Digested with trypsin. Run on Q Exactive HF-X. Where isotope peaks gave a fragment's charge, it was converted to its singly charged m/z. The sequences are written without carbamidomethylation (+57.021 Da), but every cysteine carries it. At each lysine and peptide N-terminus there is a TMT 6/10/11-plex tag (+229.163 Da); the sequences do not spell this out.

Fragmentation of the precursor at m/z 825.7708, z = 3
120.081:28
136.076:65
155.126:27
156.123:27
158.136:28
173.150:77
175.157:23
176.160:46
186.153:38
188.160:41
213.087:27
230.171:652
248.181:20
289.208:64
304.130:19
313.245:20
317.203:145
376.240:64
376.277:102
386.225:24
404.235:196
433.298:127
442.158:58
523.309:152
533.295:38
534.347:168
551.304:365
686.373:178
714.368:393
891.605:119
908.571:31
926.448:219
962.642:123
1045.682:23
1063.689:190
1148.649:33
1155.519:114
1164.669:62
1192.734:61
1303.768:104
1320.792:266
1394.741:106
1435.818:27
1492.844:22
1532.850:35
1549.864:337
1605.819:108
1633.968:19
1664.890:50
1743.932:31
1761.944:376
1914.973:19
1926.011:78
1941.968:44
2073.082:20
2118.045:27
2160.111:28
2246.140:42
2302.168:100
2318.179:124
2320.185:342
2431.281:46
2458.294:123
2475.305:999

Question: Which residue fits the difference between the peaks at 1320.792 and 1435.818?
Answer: Measured gap 115.026 versus residue mass 115.027: a match to aspartate (D).

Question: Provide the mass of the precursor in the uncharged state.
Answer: 2474.291 Da, the result of (m/z minus 1.00728) times 3.

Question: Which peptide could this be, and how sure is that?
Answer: SSFYPDGGDQETAKTGK (99%)

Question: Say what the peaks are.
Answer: 120.081 imm F, 136.076 imm Y, 213.087 int PD, 230.171 tag ion, 289.208 a1, 317.203 b1, 376.240 a2, 376.277 y1, 386.225 b2-H2O, 404.235 b2, 433.298 y2, 442.158 int PDGGD, 523.309 a3, 533.295 b3-H2O, 534.347 y3, 551.304 b3, 686.373 a4, 714.368 b4, 891.605 y4, 926.448 b6, 962.642 y5, 1045.682 y6-H2O, 1063.689 y6, 1155.519 b9, 1192.734 y7, 1303.768 y8-NH3, 1320.792 y8, 1435.818 y9, 1492.844 y10, 1549.864 y11, 1664.890 y12, 1743.932 y13-H2O, 1761.944 y13, 1941.968 b14, 2475.305 precursor

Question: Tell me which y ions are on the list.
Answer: y1, y2, y3, y4, y5, y6, y7, y8, y9, y10, y11, y12 and y13.

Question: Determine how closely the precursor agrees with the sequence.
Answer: The theoretical m/z is 825.7705, which gives an error of +0.3 ppm.

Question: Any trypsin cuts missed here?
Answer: Uncut after K14; total 1.